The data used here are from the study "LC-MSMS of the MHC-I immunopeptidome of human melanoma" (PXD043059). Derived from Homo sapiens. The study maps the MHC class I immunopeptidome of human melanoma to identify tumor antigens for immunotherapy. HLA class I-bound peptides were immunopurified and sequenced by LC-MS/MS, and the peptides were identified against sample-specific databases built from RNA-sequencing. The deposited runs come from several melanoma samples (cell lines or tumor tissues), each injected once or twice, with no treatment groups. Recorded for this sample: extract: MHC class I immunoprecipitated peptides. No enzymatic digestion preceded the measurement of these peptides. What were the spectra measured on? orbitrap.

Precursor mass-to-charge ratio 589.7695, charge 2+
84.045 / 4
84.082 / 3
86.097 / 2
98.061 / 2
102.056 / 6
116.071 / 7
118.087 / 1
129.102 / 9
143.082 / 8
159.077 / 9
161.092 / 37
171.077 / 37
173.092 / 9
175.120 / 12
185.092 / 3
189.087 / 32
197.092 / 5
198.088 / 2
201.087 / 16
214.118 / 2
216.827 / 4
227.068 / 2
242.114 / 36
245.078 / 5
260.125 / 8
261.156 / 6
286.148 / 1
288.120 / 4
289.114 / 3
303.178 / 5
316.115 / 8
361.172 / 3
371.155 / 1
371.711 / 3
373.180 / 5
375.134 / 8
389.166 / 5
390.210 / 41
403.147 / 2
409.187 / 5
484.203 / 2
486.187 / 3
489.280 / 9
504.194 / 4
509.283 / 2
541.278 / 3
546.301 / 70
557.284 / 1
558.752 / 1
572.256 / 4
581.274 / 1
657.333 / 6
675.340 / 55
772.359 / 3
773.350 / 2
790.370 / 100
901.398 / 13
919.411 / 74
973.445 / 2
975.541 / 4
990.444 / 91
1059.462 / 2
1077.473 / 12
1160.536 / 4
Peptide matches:
1. TSAEDEGVSQR: secure
Modifications: none
Molecular formula: C45H75N15O22
Share of listed intensity explained: 88%
Cleavages seen: 10 of 10
Source protein: Chloride intracellular channel protein 1 (CLIC1, O00299)
Organism: Homo sapiens
Neutral mass: 1177.524 Da
Order not fixed by the main ion series: none
Labelled peaks:
790.370  y7
990.444  y9
919.411  y8
546.301  y5
675.340  y6
390.210  y3
161.092  a2
171.077  b2-H2O
242.114  b3-H2O
189.087  b2
201.087  int AE
901.398  y8-H2O
175.120  y1
1077.473  y10
173.092  int AE-CO
489.280  y4
159.077  int SA
260.125  b3
316.115  int AED
657.333  y6-H2O
102.056  imm(E)
389.166  b4
373.180  y3-NH3
245.078  int ED
303.178  y2
84.045  imm(E-H2O)
504.194  b5
288.120  int SAE
486.187  b5-H2O
772.359  y7-H2O
361.172  a4
403.147  int SAED
773.350  y7-NH3
227.068  int ED-H2O
1059.462  y10-H2O
371.155  b4-H2O
286.148  y2-NH3